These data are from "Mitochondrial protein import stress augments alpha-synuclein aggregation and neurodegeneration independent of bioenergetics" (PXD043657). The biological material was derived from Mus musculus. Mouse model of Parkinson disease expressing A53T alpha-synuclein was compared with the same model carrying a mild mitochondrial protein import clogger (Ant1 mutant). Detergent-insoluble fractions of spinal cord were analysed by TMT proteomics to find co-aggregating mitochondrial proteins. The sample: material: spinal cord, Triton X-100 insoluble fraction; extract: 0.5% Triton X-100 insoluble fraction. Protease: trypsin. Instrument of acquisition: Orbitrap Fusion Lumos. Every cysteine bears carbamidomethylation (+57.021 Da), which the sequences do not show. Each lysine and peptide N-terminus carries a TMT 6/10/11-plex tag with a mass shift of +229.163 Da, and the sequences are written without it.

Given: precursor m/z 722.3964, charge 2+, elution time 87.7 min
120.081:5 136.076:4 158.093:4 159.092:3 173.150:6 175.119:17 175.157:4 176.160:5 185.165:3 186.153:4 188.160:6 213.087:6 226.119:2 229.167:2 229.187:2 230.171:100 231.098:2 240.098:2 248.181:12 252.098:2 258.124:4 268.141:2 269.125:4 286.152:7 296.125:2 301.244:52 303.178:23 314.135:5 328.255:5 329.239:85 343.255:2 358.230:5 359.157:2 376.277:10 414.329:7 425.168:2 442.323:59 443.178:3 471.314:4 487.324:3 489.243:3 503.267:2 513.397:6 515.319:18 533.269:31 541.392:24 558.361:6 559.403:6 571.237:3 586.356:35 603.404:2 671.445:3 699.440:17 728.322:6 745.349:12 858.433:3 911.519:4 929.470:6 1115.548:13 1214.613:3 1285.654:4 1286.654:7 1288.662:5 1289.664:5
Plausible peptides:
  VWAIPDTEQR (99%)
Mods: only the fixed ones | Calculated mass: 1442.7721 Da | Explained intensity: 68% | Bonds covered: 7 of 9 | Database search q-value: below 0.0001 | Precursor neutral mass: 1442.778 Da
Peak annotations:
120.081 5 n/a
136.076 4 n/a
158.093 4 y_1-NH3
159.092 3 imm W
173.150 6 n/a
175.119 17 y_1
175.157 4 n/a
176.160 5 n/a
185.165 3 n/a
186.153 4 n/a
188.160 6 n/a
213.087 6 internal-PD
226.119 2 n/a
229.167 2 n/a
229.187 2 n/a
230.171 100 cleaved tag
231.098 2 internal-TE
240.098 2 n/a
248.181 12 n/a
252.098 2 n/a
258.124 4 internal-WA
268.141 2 n/a
269.125 4 n/a
286.152 7 y_2-NH3
296.125 2 internal-PDT-H2O
301.244 52 a_1
303.178 23 y_2
314.135 5 internal-PDT
328.255 5 n/a
329.239 85 b_1
343.255 2 n/a
358.230 5 n/a
359.157 2 internal-TEQ
376.277 10 n/a
414.329 7 n/a
425.168 2 n/a
442.323 59 n/a
443.178 3 internal-PDTE
471.314 4 n/a
487.324 3 a_2
489.243 3 n/a
503.267 2 n/a
513.397 6 n/a
515.319 18 b_2
533.269 31 y_4
541.392 24 n/a
558.361 6 a_3
559.403 6 n/a
571.237 3 internal-PDTEQ
586.356 35 b_3
603.404 2 n/a
671.445 3 a_4
699.440 17 b_4
728.322 6 y_6-NH3
745.349 12 y_6
858.433 3 y_7
911.519 4 b_6
929.470 6 y_8
1115.548 13 y_9
1214.613 3 n/a
1285.654 4 n/a
1286.654 7 n/a
1288.662 5 n/a
1289.664 5 n/a